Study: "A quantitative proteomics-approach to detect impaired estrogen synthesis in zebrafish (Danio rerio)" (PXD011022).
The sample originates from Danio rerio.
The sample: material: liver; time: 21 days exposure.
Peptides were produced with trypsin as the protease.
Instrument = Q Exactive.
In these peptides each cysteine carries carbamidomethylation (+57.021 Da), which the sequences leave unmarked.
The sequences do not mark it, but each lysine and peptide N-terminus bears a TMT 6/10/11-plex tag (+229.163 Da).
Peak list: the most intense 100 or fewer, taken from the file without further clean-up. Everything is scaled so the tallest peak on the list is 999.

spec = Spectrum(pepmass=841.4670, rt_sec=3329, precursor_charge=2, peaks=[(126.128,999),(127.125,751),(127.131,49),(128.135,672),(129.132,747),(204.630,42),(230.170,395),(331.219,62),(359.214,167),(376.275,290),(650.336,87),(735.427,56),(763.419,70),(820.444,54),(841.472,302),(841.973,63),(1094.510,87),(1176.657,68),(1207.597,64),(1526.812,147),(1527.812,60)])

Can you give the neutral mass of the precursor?
M = (m/z − 1.00728) × 2 = 1680.919 Da.

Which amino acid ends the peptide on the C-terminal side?
That is lysine (K).

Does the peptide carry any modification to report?
Nope.

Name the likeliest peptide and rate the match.
EFSGLGNCLVK
Match confidence: almost certain

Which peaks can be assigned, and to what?
376.28 -> y1, 1176.66 -> y9, 359.21 -> b1, 650.34 -> b4, 763.42 -> b5, 820.44 -> b6, 1094.51 -> b8, 1207.60 -> b9, 331.22 -> a1, 735.43 -> a5, 841.47 -> p++, 230.17 -> intact tag, 126.13 -> tag reporter, 127.13 -> tag reporter, 127.13 -> tag reporter, 128.14 -> tag reporter, 129.13 -> tag reporter, 841.97 -> p++ M+1

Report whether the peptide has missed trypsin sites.
Missed cleavages: none.

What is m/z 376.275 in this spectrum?
m/z 376.275 corresponds to y1, i.e. the last residue (K), charge 1+.

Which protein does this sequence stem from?
ADP/ATP translocase (slc25a5, Q8JHI0), residues 153 to 163.